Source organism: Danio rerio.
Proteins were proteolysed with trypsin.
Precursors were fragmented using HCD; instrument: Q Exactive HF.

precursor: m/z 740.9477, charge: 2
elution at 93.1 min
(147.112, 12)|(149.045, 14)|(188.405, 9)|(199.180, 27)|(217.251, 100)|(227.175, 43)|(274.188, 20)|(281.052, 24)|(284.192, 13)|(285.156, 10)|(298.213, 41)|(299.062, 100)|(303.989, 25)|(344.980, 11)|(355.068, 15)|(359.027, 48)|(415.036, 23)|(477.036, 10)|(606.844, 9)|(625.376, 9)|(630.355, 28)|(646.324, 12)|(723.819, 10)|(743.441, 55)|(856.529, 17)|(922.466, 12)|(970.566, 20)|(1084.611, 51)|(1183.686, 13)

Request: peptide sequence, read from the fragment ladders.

Precursor (2+) at m/z 740.9477: neutral mass 1479.881 Da.

y series read C-terminus first; origin at water plus a proton (19.018):
y2 274.188: +255.170 = possibly R + V
y 630.355: +356.167 = a stretch that the mass alone does not identify
y 743.441: +113.086 = L/I
y 856.529: +113.088 = L/I
y 970.566: +114.037 = N
y 1084.611: +114.045 = N
y 1183.686: +99.075 = V
From: last y ion; to: whole peptide (MH+); difference: 297.20 = a stretch that the mass alone does not identify

With a proton (1.007) as the starting point, the b ladder from the N-terminus reads:
b2 227.175: +226.168 = a gap consistent with L/I + L/I
b3 298.213: +71.038 = A
b 625.376: +327.163 = a stretch that the mass alone does not identify

Together the steps give [gap 226.168]AVNNLL[gap 356.167][gap 255.170], with each open stretch written as its mass. Any L could be I.

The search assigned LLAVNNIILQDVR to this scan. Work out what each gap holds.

The gap of 226.168 is LL, calculated 226.168.
The gap of 356.167 is LQD, calculated 356.170.
The gap of 255.170 is VR, calculated 255.170.
The peptide's calculated mass is 1479.877 Da.

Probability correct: 0.99
Ion assignments: 199.180: a2; 227.175: b2; 274.188: y2; 285.156: int(AVN); 298.213: b3; 625.376: b6; 630.355: y5; 743.441: y6; 856.529: y7; 970.566: y8; 1084.611: y9; 1183.686: y10